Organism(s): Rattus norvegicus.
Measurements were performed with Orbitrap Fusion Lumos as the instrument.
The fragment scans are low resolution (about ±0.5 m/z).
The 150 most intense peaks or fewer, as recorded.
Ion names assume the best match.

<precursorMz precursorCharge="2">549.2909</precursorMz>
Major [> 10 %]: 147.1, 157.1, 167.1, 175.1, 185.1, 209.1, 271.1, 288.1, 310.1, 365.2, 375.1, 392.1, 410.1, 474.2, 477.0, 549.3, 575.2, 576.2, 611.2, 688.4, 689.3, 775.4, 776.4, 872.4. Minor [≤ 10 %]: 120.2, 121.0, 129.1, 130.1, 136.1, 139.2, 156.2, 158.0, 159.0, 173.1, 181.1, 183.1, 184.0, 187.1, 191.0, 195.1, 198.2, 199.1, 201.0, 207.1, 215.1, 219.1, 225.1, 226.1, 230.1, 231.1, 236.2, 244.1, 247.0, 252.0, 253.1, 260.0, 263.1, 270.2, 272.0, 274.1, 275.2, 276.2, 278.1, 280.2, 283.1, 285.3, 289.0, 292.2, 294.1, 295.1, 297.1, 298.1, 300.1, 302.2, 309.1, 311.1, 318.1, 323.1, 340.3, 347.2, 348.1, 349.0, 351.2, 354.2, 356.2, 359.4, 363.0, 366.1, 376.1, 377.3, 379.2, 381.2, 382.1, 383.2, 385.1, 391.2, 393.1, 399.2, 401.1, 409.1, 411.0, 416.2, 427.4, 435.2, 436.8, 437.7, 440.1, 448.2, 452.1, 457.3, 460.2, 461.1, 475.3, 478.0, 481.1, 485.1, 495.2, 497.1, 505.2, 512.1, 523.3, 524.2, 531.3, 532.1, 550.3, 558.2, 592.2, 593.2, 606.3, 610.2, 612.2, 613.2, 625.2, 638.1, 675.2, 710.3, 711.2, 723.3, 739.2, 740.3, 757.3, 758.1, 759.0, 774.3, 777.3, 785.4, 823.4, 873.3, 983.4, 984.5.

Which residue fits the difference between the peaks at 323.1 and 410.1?
The step is 87.0; serine (S) has residue mass 87.0 and matches it.

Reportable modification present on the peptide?
Yes, modified as follows: ammonia loss on the N-terminus.

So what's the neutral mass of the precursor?
1096.567 Da, found by subtracting 1.00728 from the m/z and multiplying the difference by 2.

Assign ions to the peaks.
y1: 175.1
y3: 474.2
y4: 575.2
y5: 688.4
y6: 775.4
y7: 872.4
y7++: 436.8
b2: 226.1
b3: 323.1
b4: 410.1
b5: 523.3
y1-H2O: 157.1
y2-H2O: 270.2
y2-NH3: 271.1
y3-NH3: 457.3
b2-NH3: 209.1
b4-H2O: 392.1
b5-H2O: 505.2
a4: 382.1
y2 or y4++: 288.1
W immonium: 159.0
y3 13C: 475.3
y4 13C: 576.2
y5 13C: 689.3
y6 13C: 776.4
y7 13C: 873.3

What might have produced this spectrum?
(-nh3)-QNPSITWIR 99%

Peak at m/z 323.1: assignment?
The peak at m/z 323.1 is the ion b3, which here means the first 3 residues (QNP), charge 1+.

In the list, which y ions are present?
y1, y3, y4, y5, y6 and y7.

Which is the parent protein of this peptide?
Neuroplastin (Nptn, P97546), residues 129 to 137.

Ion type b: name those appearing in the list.
b2, b3, b4 and b5.